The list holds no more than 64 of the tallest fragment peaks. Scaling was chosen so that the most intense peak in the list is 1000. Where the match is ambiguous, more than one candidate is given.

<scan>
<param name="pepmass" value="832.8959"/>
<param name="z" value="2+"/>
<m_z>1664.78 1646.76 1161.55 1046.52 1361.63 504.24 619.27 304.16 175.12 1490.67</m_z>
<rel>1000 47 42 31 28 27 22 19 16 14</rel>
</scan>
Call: IQVLQQQADDAEER with a sodium ion in place of a proton (+21.982 Da); the site is not settled - low, 40%; else something else - low, 60%
Fragment annotation:
- y1, 175.12
- y2, 304.16
- y4, 504.24
- y5, 619.27
- b9, 1046.52
- b10, 1161.55
- b12, 1361.63
- b13, 1490.67
- precursor, 1664.78

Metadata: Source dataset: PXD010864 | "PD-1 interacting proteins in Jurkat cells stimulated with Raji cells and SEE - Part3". Species: Homo sapiens. Digest: trypsin. Analysis was carried out on Orbitrap Fusion Lumos. Where isotope peaks gave a fragment's charge, it was converted to its singly charged m/z.